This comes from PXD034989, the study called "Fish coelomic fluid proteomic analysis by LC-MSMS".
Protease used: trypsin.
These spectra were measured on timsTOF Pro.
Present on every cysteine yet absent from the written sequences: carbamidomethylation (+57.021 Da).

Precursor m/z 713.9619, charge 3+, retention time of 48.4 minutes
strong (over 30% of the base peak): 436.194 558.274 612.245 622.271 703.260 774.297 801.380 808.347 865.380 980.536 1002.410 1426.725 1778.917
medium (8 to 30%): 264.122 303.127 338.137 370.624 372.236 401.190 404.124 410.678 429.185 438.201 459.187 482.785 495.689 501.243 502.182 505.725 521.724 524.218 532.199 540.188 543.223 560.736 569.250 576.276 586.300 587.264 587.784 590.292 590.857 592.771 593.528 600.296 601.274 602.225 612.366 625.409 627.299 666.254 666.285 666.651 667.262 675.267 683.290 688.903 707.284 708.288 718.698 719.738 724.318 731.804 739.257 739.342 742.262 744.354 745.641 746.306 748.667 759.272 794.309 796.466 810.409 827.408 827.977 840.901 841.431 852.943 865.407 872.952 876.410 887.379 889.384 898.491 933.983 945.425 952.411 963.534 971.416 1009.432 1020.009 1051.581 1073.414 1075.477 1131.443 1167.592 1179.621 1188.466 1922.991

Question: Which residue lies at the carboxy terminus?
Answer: Arginine, R.

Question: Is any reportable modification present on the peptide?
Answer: Yes; oxidation on M15.

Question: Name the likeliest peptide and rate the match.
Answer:
#1 YHQNCALDEGSGWWM[Oxidation]NR - 99%

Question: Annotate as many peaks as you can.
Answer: 303.127 is y4-NH3++, 401.190 is a3+, 429.185 is b3+, 436.194 is y3+, 543.223 is b4+, 558.274 is y4-CH4SO+, 560.736 is y9-H2O++, 622.271 is y4+, 675.267 is y11-NH3++, 703.260 is b5+, 708.288 is precursor-NH3+++, 744.354 is y5-CH4SO+, 774.297 is b6+, 801.380 is y6-CH4SO+, 808.347 is y5+, 865.380 is y6+, 887.379 is b7+, 945.425 is y8-CH4SO+, 952.411 is y7+, 1002.410 is b8+, 1009.432 is y8+, 1131.443 is b9+, 1188.466 is b10+